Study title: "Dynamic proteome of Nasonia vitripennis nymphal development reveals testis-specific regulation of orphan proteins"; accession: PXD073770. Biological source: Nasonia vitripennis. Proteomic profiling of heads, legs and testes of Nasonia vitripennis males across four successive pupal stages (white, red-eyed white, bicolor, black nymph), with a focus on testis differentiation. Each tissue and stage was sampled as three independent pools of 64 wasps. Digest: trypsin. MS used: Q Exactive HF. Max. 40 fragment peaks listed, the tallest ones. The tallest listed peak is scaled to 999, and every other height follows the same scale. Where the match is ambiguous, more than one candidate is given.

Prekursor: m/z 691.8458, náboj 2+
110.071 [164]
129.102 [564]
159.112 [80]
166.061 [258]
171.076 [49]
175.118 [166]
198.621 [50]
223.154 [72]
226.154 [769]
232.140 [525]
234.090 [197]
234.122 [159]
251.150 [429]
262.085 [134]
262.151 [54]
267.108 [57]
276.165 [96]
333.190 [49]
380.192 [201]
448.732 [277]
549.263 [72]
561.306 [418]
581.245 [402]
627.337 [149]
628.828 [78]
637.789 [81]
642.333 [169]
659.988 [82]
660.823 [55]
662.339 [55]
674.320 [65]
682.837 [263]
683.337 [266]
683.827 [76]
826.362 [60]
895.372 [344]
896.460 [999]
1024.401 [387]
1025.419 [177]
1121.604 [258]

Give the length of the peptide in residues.
It has 12 residues.

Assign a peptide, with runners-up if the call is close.
C[Carbamidomethyl]TPKPHITTDGR
Match confidence: 0.99

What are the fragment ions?
110.07 imm(H), 175.12 y1, 223.15 internal-HI-CO, 226.15 internal-PK, 232.14 y2, 234.09 a2, 251.15 internal-HI, 262.09 b2, 448.73 y8++, 549.26 y5, 561.31 y10++, 662.34 y6, 682.84 p-H2O++, 683.34 p-NH3++, 896.46 y8, 1121.60 y10